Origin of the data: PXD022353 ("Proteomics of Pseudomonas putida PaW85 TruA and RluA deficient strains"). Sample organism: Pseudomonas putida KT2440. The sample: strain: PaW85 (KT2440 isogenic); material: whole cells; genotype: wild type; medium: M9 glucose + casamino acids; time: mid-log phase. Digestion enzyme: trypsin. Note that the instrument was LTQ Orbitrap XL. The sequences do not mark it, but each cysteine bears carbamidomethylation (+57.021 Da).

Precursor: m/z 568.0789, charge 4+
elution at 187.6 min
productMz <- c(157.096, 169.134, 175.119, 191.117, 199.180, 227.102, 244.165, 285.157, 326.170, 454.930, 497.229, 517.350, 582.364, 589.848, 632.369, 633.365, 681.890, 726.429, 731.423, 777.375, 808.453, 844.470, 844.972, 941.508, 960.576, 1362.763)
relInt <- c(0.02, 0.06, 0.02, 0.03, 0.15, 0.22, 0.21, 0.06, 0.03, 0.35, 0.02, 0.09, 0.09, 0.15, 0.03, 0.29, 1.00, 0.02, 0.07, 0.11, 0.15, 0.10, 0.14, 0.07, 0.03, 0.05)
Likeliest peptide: LLGVQAPEVPSFASLKDKLTR, probability 0.90
Modified residues: none; Monoisotopic mass: 2268.2842 Da; Mass error: +1.0 ppm; Share of listed intensity explained: 85%; Cleavages seen: 9 of 20; Neutral mass: 2268.286 Da
Fragment annotation: y12 2+ at 681.890, y12 3+ at 454.930, y11 2+ at 633.365, int(PE) at 227.102, y10 2+ at 589.848, a2 at 199.180, b8 at 808.453, y15 2+ isotope at 844.972, y15 2+ at 844.470, b6 at 582.364, y4 at 517.350, y13 2+ at 731.423, int(GVQ) at 285.157, y12 at 1362.763, y5 at 632.369, int(PEV) at 326.170, y8 at 960.576, y1 at 175.119, int(GV) at 157.096